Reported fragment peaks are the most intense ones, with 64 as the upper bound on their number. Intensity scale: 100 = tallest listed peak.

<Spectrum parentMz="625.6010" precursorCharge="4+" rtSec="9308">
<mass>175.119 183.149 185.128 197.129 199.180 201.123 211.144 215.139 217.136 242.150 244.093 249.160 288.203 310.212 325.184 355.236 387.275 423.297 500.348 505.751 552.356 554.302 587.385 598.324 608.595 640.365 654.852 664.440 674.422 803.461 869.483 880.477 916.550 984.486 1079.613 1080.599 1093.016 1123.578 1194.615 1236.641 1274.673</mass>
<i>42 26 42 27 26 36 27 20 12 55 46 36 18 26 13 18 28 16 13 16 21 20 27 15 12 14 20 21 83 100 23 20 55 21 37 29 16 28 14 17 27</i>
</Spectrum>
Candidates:
1. AIDGAAGDNKAPLLIYLESSLVIR (99%)
Modifications: none | Molecular formula: C112H187N29O35 | Theoretical neutral mass: 2498.3744 Da | Cleavages seen: 12 of 23 | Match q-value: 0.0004 | Taxon: Cupriavidus metallidurans | Precursor neutral mass: 2498.375 Da | Stretches of unproven order: A1-I2, D3-A11, P12-L13
Assignments:
m/z 175.12: y1
m/z 183.15: internal PL-CO
m/z 185.13: b2
m/z 201.12: internal SL
m/z 211.14: internal PL
m/z 244.09: internal DGA
m/z 288.20: y2
m/z 387.28: y3
m/z 500.35: y4
m/z 587.39: y5
m/z 674.42: y6
m/z 803.46: y7
m/z 916.55: y8
m/z 984.49: b11
m/z 1079.61: y9
m/z 1194.62: b13

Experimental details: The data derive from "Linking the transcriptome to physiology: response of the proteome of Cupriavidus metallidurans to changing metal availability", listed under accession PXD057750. This sample is of Cupriavidus metallidurans CH34 origin. The sample: medium: Tris-buffered mineral salt medium with sodium gluconate. Enzyme: trypsin. MS/MS on Orbitrap Exploris 480, fragmentation by HCD.